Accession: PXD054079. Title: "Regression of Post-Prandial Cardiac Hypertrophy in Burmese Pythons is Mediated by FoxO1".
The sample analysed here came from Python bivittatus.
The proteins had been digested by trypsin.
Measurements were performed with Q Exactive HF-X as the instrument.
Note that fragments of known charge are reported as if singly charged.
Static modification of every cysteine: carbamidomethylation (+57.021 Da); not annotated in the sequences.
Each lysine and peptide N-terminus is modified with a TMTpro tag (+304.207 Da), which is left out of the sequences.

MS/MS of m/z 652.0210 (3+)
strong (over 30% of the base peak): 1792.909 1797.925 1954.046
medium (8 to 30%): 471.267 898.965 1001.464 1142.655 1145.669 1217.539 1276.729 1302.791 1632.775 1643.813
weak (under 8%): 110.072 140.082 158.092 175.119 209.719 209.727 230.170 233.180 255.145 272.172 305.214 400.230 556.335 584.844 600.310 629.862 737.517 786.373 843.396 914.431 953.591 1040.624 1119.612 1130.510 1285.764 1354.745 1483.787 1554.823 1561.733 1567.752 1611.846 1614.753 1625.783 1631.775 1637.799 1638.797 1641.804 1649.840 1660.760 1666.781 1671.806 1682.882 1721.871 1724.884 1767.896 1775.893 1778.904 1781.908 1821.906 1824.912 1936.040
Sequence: KSESAGGEEAGAPR
How sure: 0.99
Mods: only the fixed ones
Elemental formula: C69[13C]14H138N20[15N]4O29
Precursor error: -0.0 ppm
Matched intensity: 38%
From protein: Cleavage and polyadenylation specificity factor subunit 1 (CPSF1, A0A9F5JB70)
Protein positions: 912-925
Measured neutral mass: 1953.041 Da
Order not shown by the fragments: G7-E8
Assigned peaks:
  1954.046 precursor
  1217.539 y13
  1001.464 y11
  471.267 y5
  1483.787 b9
  1611.846 b11
  255.145 y2-NH3
  175.119 y1
  843.396 y9
  1354.745 b8
  1682.882 b12
  600.310 y6
  953.591 b3
  914.431 y10
  1554.823 b10
  272.172 y2
  737.517 b1
  1040.624 b4
  1130.510 y12
  305.214 intact tag
  158.092 y1-NH3
  584.844 b6(2+)
  786.373 y8
  400.230 y4
  556.335 b5(2+)